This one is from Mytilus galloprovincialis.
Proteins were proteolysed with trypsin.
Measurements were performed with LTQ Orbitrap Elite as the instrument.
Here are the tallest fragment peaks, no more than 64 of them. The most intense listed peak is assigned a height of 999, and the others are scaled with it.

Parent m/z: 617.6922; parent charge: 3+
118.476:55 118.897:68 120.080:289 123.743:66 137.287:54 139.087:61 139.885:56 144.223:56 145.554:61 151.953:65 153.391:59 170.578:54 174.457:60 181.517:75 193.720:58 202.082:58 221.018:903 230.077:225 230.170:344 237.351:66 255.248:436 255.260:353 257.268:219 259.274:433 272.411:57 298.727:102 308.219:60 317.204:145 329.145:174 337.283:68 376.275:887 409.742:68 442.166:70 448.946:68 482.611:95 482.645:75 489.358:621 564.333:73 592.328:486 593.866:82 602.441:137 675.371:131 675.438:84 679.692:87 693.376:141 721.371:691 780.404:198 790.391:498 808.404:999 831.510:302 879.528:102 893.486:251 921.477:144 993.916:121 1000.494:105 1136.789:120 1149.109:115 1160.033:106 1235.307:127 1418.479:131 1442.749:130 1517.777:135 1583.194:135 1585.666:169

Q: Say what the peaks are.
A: 376.275 is y1 +K[TMT6plex] | 489.358 is y2 +I | 602.441 is y3 +L | 831.510 is y5 +ND | 317.204 is b1 +[TMT6plex]-S | 592.328 is b3 +QF | 721.371 is b4 +E | 808.404 is b5 +S | 921.477 is b6 +I | 790.391 is b5-H2O | 564.333 is a3 | 693.376 is a4 | 780.404 is a5 | 893.486 is a6 | 202.082 is internal ND-CO | 230.077 is internal ND | 329.145 is internal VND | 120.080 is imm. F | 230.170 is whole tag

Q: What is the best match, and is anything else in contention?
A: [TMT6plex]-SQFESIVNDLIK[TMT6plex]
Confidence: very high

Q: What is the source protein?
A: Molecular chaperone DnaK (MGAL_10B029984, A0A8B6FW92), residues 347 to 358.